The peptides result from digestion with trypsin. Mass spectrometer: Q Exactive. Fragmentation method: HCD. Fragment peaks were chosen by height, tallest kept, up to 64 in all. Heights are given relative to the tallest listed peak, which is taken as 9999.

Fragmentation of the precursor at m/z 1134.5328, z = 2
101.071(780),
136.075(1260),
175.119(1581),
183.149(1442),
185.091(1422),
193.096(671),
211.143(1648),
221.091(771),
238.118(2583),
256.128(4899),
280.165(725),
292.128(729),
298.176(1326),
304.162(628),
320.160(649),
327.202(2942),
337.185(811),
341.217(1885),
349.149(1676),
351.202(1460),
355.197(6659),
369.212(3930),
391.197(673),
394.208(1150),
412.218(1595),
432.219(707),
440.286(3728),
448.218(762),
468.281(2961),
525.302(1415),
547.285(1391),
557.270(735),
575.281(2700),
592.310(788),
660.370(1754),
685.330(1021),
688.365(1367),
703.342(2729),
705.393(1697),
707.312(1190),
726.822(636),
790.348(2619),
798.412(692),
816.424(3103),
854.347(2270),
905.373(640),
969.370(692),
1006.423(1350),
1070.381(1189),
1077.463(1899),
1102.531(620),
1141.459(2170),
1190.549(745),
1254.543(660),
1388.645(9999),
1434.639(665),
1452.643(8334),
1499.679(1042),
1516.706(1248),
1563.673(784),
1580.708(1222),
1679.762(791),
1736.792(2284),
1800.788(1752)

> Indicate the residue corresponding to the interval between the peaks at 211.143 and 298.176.
The gap comes to 87.033. The residue that fits is serine (S), residue mass 87.032.

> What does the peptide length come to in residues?
Residue count: 21.

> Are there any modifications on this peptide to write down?
Yes - oxidation on M15.

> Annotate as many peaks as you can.
- 101.07: imm Q
- 136.08: imm Y
- 175.12: y1
- 183.15: a2
- 211.14: b2
- 238.12: int. PSA-H2O
- 256.13: int. PSA
- 280.17: b3-H2O
- 298.18: b3
- 304.16: y2
- 320.16: int. VGY
- 341.22: a4
- 349.15: int. GYQ
- 351.20: b4-H2O
- 355.20: int. PSAV
- 369.21: b4
- 391.20: int. AVGY
- 412.22: int. PSAVG
- 432.22: y3
- 440.29: a5
- 448.22: int. VGYQ
- 468.28: b5
- 525.30: b6
- 575.28: int. PSAVGY
- 660.37: a7
- 688.37: b7
- 707.31: y6
- 726.82: y13 2+
- 790.35: y7-CH4SO
- 798.41: b8-H2O
- 816.42: b8
- 854.35: y7
- 905.37: y8-CH4SO
- 969.37: y8
- 1006.42: y9-CH4SO
- 1077.46: y10-CH4SO
- 1102.53: precursor-CH4SO 2+
- 1141.46: y10
- 1190.55: y11-CH4SO
- 1254.54: y11
- 1388.65: y13-CH4SO
- 1434.64: y13-H2O
- 1452.64: y13
- 1516.71: y14-CH4SO
- 1563.67: y14-NH3
- 1580.71: y14
- 1679.76: y15-CH4SO
- 1736.79: y16-CH4SO
- 1800.79: y16

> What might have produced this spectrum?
{"IPSAVGYQPTLATDM(+15.99)GSMQER": 0.95}

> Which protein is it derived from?
ATP synthase subunit beta, mitochondrial (ATPsynbeta, Q05825), residues 302 to 322; number of other genes with the same peptide: 1.

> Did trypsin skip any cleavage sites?
It has none.